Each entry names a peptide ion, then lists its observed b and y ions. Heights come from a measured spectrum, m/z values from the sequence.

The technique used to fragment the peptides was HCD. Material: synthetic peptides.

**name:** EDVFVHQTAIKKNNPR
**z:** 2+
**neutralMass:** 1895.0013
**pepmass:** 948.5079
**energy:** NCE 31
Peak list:
m/z: 653.871 intensity: 100 ion: y11++
m/z: 1041.616 intensity: 73 ion: y9
m/z: 1306.734 intensity: 70 ion: y11
m/z: 1169.675 intensity: 68 ion: y10
m/z: 344.145 intensity: 64 ion: b3
m/z: 826.473 intensity: 48 ion: y14++
m/z: 491.214 intensity: 42 ion: b4
m/z: 756.448 intensity: 37 ion: y6
m/z: 628.353 intensity: 35 ion: y5
m/z: 703.405 intensity: 33 ion: y12++
m/z: 776.939 intensity: 33 ion: y13++
m/z: 727.341 intensity: 32 ion: b6
m/z: 245.077 intensity: 25 ion: b2
m/z: 272.172 intensity: 23 ion: y2
m/z: 855.400 intensity: 22 ion: b7
m/z: 869.532 intensity: 22 ion: y7
m/z: 500.258 intensity: 21 ion: y4
m/z: 590.282 intensity: 14 ion: b5
m/z: 386.215 intensity: 11 ion: y3
m/z: 1405.802 intensity: 11 ion: y12
m/z: 956.447 intensity: 10 ion: b8
m/z: 1027.484 intensity: 10 ion: b9
m/z: 585.341 intensity: 8 ion: y10++
m/z: 1140.568 intensity: 8 ion: b10
m/z: 175.119 intensity: 6 ion: y1
m/z: 883.987 intensity: 5 ion: y15++
m/z: 1396.758 intensity: 3 ion: b12
m/z: 1268.663 intensity: 2 ion: b11
m/z: 1624.844 intensity: 2 ion: b14

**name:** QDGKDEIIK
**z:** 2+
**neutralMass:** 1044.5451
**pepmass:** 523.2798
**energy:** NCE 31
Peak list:
m/z: 147.113 intensity: 100 ion: y1
m/z: 260.197 intensity: 42 ion: y2
m/z: 802.467 intensity: 39 ion: y7
m/z: 401.737 intensity: 34 ion: y7++
m/z: 617.350 intensity: 26 ion: y5
m/z: 502.324 intensity: 21 ion: y4
m/z: 786.363 intensity: 16 ion: b7
m/z: 917.494 intensity: 16 ion: y8
m/z: 244.093 intensity: 13 ion: b2
m/z: 459.251 intensity: 13 ion: y8++
m/z: 373.281 intensity: 8 ion: y3
m/z: 899.447 intensity: 8 ion: b8
m/z: 673.279 intensity: 5 ion: b6
m/z: 373.226 intensity: 3 ion: y6++

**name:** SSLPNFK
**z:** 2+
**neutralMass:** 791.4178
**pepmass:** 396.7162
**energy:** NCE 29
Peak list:
m/z: 505.277 intensity: 100 ion: y4
m/z: 294.181 intensity: 23 ion: y2
m/z: 618.361 intensity: 21 ion: y5
m/z: 175.071 intensity: 20 ion: b2
m/z: 408.224 intensity: 12 ion: y3
m/z: 147.113 intensity: 10 ion: y1
m/z: 253.142 intensity: 6 ion: y4++
m/z: 705.393 intensity: 6 ion: y6
m/z: 309.684 intensity: 3 ion: y5++

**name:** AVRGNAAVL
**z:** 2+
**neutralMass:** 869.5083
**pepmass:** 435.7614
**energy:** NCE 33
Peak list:
m/z: 640.353 intensity: 100 ion: b7
m/z: 569.315 intensity: 43 ion: b6
m/z: 132.102 intensity: 20 ion: y1
m/z: 739.421 intensity: 20 ion: b8
m/z: 231.170 intensity: 10 ion: y2
m/z: 498.278 intensity: 5 ion: b5
m/z: 285.161 intensity: 4 ion: b6++
m/z: 327.214 intensity: 3 ion: b3
m/z: 171.113 intensity: 1 ion: b2
m/z: 320.680 intensity: 1 ion: b7++

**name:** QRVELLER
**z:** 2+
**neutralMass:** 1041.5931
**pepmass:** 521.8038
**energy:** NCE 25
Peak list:
m/z: 175.119 intensity: 100 ion: y1
m/z: 868.489 intensity: 88 ion: b7
m/z: 530.330 intensity: 44 ion: y4
m/z: 758.441 intensity: 31 ion: y6
m/z: 739.446 intensity: 25 ion: b6
m/z: 626.362 intensity: 19 ion: b5
m/z: 659.372 intensity: 19 ion: y5
m/z: 285.167 intensity: 12 ion: b2
m/z: 417.246 intensity: 12 ion: y3
m/z: 304.162 intensity: 6 ion: y2

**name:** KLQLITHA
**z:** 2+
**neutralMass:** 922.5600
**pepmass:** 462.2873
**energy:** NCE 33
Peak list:
m/z: 227.114 intensity: 100 ion: y2
m/z: 328.162 intensity: 77 ion: y3
m/z: 795.472 intensity: 45 ion: y7
m/z: 682.388 intensity: 40 ion: y6
m/z: 554.330 intensity: 34 ion: y5
m/z: 697.461 intensity: 32 ion: b6
m/z: 441.246 intensity: 29 ion: y4
m/z: 417.763 intensity: 18 ion: b7++
m/z: 242.186 intensity: 16 ion: b2
m/z: 596.413 intensity: 15 ion: b5
m/z: 370.245 intensity: 11 ion: b3
m/z: 483.329 intensity: 10 ion: b4

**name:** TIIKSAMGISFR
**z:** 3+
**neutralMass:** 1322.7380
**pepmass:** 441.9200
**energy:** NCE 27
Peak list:
m/z: 409.219 intensity: 100 ion: y3
m/z: 868.435 intensity: 85 ion: y8
m/z: 579.325 intensity: 84 ion: y5
m/z: 555.310 intensity: 45 ion: y10++
m/z: 498.768 intensity: 39 ion: y9++
m/z: 215.139 intensity: 31 ion: b2
m/z: 802.449 intensity: 17 ion: b8
m/z: 522.303 intensity: 15 ion: y4
m/z: 710.365 intensity: 15 ion: y6
m/z: 781.403 intensity: 14 ion: y7
m/z: 614.387 intensity: 13 ion: b6
m/z: 175.119 intensity: 11 ion: y1
m/z: 322.187 intensity: 11 ion: y2
m/z: 996.530 intensity: 4 ion: y9
m/z: 205.113 intensity: 3 ion: y3++
m/z: 543.350 intensity: 3 ion: b5
m/z: 611.852 intensity: 3 ion: y11++
m/z: 261.655 intensity: 2 ion: y4++
m/z: 328.223 intensity: 2 ion: b3
m/z: 355.686 intensity: 1 ion: y6++
m/z: 745.428 intensity: 1 ion: b7

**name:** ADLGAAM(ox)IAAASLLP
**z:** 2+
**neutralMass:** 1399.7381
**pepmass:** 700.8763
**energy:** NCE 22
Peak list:
m/z: 116.071 intensity: 100 ion: y1
m/z: 1285.682 intensity: 38 ion: b14
m/z: 1172.598 intensity: 37 ion: b13
m/z: 229.155 intensity: 33 ion: y2
m/z: 1059.514 intensity: 27 ion: b12
m/z: 972.482 intensity: 21 ion: b11
m/z: 901.445 intensity: 12 ion: b10
m/z: 428.214 intensity: 8 ion: b5
m/z: 759.371 intensity: 6 ion: b8
m/z: 830.408 intensity: 6 ion: b9
m/z: 187.071 intensity: 4 ion: b2
m/z: 300.155 intensity: 4 ion: b3
m/z: 499.251 intensity: 4 ion: b6
m/z: 646.286 intensity: 4 ion: b7
m/z: 357.177 intensity: 3 ion: b4